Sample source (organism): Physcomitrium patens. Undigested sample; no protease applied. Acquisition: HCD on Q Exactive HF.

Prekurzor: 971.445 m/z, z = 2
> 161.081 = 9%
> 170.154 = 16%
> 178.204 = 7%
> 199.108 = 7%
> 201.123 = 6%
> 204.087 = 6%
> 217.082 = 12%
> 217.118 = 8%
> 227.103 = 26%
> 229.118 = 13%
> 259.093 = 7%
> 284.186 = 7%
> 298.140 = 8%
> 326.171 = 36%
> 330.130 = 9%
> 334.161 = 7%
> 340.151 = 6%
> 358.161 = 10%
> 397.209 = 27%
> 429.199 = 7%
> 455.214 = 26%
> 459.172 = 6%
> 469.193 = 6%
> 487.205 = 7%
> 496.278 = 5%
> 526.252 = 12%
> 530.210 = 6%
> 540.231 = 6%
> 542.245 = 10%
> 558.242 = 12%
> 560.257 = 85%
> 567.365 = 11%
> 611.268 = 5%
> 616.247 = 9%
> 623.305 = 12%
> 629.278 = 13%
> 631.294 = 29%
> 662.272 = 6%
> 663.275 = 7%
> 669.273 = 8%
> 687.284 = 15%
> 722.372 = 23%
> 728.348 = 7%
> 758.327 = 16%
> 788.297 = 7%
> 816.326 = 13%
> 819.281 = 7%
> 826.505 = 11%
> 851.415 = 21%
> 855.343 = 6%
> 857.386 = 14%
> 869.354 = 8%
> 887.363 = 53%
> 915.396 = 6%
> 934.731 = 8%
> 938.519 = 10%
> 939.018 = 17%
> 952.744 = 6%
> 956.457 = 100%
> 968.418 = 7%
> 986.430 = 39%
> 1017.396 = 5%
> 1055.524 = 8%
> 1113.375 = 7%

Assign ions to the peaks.
y3 +VES 334.161; y5 +PE 560.257; y6 +A 631.294; y9 +PEV 956.457; y10 +V 1055.524; b2 +EE 259.093; b3 +V 358.161; b4 +E 487.205; b5 +E 616.247; b6 +A 687.284; b7 +E 816.326; b8 +A 887.363; b9 +V 986.430; y2-H2O 217.082; y5-H2O 542.245; b3-H2O 340.151; b4-H2O 469.193; b6-H2O 669.273; b8-H2O 869.354; b9-H2O 968.418; internal PE-CO 199.108; internal EV-CO 201.123; internal PE 227.103; internal EV 229.118; internal APE 298.140; internal VPE 326.171; internal EEA 330.130; internal EAVP 397.209; internal VEEA 429.199; internal PEVE 455.214; internal EEAE 459.172; internal PEVAPE 623.305

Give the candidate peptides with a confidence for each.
{"EEVEEAEAVPEVAPEVES": "99%"}

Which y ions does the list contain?
y3, y5, y6, y9 and y10.

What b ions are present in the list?
b2, b3, b4, b5, b6, b7, b8 and b9.

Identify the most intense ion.
The peak at m/z 956.457 is the ion y9, which here means the last 9 residues (PEVAPEVES), charge 1+.

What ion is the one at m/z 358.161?
That peak, m/z 358.161, is b3: the first 3 residues (EEV), charge 1+.